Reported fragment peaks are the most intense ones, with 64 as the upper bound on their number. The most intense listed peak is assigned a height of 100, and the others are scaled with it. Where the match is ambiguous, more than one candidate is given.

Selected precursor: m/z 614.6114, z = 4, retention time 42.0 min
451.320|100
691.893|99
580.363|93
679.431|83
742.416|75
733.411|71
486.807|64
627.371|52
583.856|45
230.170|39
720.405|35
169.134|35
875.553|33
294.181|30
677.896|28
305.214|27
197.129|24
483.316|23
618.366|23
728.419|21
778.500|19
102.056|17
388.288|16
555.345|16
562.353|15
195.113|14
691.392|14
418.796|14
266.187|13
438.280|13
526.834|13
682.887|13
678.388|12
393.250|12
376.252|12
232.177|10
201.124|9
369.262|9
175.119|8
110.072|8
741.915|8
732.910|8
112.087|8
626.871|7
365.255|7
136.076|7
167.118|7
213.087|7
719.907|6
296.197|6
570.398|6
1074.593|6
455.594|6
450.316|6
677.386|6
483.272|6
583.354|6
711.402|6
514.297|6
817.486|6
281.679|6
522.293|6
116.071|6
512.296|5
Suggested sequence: [TMTpro]-K[TMTpro]VESGGSETPPVVEK[TMTpro] (secure)
Mods: a TMTpro tag on the N-terminus, a TMTpro tag on K1 and a TMTpro tag on K15; Chemical formula: C90[13C]21H186N20[15N]6O34; Calculated mass: 2454.4151 Da; Explained intensity: 75%; Backbone bonds with an ion: 14 of 14; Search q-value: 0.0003; Order not fixed by the main ion series: none
Peak identities:
451.32 → y1
691.89 → b8++
580.36 → y2
679.43 → y3
742.42 → b9++
733.41 → b9-H2O++
486.81 → y6++
627.37 → b7++
583.86 → b6++
169.13 → int PV-CO
875.55 → y5
294.18 → int PPV
305.21 → cleaved tag
197.13 → int PV
483.32 → b3++
618.37 → b7-H2O++
778.50 → y4
102.06 → immonium E
555.35 → b5++
562.35 → y2-H2O
195.11 → int PP
418.80 → b2++
438.28 → y5++
526.83 → b4++
682.89 → b8-H2O++
393.25 → int PPVV
369.26 → b1++
167.12 → int PP-CO
296.20 → int PVV
281.68 → y2-H2O++
522.29 → int PPVVE

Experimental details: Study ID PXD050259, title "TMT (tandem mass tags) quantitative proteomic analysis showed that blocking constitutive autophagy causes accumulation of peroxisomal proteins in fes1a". Organism of origin: Arabidopsis thaliana. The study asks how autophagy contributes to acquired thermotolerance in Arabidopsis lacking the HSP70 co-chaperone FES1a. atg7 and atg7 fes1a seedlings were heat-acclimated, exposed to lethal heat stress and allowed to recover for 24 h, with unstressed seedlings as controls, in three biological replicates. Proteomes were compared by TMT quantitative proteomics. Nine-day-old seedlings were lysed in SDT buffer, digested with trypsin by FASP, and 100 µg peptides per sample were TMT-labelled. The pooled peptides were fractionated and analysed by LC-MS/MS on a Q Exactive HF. Conditions of this sample: material: seedlings; medium: MS solid medium. The proteins were cleaved with trypsin. Precursors were fragmented using HCD; instrument: Q Exactive HF.